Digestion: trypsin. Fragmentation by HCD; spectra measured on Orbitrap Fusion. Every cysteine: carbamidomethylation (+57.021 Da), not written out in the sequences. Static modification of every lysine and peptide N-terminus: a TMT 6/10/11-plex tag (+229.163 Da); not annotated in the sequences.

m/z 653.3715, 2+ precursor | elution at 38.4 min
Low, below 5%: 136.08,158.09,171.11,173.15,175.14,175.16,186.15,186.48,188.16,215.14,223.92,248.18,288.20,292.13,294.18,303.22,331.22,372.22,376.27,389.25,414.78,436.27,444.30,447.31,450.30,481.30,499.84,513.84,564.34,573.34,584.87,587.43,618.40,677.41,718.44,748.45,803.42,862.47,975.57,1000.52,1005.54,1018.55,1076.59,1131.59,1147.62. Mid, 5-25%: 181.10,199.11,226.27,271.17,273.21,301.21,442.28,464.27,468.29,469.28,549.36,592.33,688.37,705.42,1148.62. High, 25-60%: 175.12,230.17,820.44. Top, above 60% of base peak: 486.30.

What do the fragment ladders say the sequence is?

The precursor appears at m/z 653.3715 with charge 2+; its neutral mass is 1304.728 Da.

y-ion series, C-terminus onward, starting at 19.018 (water plus a proton):
y1 175.12: +156.10 = R
y2 288.20: +113.08 = L/I
y3 389.25: +101.05 = T
y4 486.30: +97.05 = P
y(n) 1005.54: +519.24 = a gap, not read here
From the final y ion to the full peptide (MH+): 300.20 = A with the terminal +229.16

b ladder, read from the N-terminal end, beginning with a proton (1.007):
b1 301.21: +300.20 = A with the terminal +229.16
b2 464.27: +163.06 = Y
b3 592.33: +128.06 = Q
b4 705.42: +113.09 = L/I
b5 820.44: +115.02 = D
b7 1018.55: +198.11 = possibly P + T (order not shown)
From the last b ion to the whole peptide (MH+ - H2O): 269.18 = possibly L/I + R (order not shown)

Answer: the peptide is AYQIDPTLR, with calculated mass 1304.729 Da. The steps do not tell L from I, so the letters chosen there are not shown by the ladders.

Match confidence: high
Ions assigned:
mz,ion
136.08,Imm-Y
158.09,y1-NH3
171.11,PT-CO internal
175.12,y1
181.10,PT-H2O internal
199.11,PT internal
215.14,TL internal
230.17,tag ion
271.17,y2-NH3
273.21,a1
288.20,y2
292.13,YQ internal
301.21,b1
372.22,y3-NH3
389.25,y3
436.27,a2
464.27,b2
468.29,y4-H2O
469.28,y4-NH3
486.30,y4
564.34,a3
592.33,b3
705.42,b4
803.42,b5-NH3
820.44,b5
1000.52,b7-H2O
1005.54,y8
1018.55,b7